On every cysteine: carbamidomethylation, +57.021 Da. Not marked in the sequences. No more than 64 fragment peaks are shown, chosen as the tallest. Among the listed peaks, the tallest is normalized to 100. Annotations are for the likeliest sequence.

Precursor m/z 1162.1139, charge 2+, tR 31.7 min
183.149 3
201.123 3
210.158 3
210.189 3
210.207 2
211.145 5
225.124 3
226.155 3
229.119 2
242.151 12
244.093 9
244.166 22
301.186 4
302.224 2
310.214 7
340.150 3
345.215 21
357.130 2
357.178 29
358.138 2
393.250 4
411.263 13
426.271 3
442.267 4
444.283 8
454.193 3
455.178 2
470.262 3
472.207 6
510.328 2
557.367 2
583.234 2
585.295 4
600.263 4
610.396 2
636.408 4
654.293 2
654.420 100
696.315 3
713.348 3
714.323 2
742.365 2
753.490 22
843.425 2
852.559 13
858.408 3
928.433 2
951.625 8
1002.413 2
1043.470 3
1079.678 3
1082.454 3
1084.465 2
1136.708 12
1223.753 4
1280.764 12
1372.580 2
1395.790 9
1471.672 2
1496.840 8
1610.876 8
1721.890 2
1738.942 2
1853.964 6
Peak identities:
y2 +PK 244.166
y3 +T 345.215
y4 +V 444.283
y5 +I 557.367
y6 +P 654.420
y7 +V 753.490
y8 +V 852.559
y9 +V 951.625
y10 +Q 1079.678
y11 +G 1136.708
y13 +GS 1280.764
y14 +D 1395.790
y15 +T 1496.840
y16 +N 1610.876
y17 +Q 1738.942
y18 +D 1853.964
b2 +IQ 242.151
b3 +D 357.178
b4 +I 470.262
b5 +D 585.295
b6 +Q 713.348
b8 +NT 928.433
b9 +D 1043.470
b14 1471.672
y2-H2O 226.155
y4-H2O 426.271
y6-H2O 636.408
b2-NH3 225.124
b3-NH3 340.150
a4 442.267
int(PI-CO) 183.149
int(VT) 201.123
int(PI) 211.145
int(DI) 229.119
int(QD) 244.093
int(VPI) 310.214
int(DQN) 358.138
int(PIVT) 411.263
int(QDID) 472.207
Possible peptides:
1. IQDIDQNTDGSGQVVVPIVTPK (very strong, 99%)
Mods: none
Bond coverage: 18 of 21
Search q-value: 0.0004
Neutral mass: 2322.213 Da
Residues the ladder does not order: I1-Q2, G10-S11, P21-K22

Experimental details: Source species: Ursus arctos arctos. Proteolytic enzyme: trypsin. Fragmentation by HCD; spectra measured on Q Exactive HF.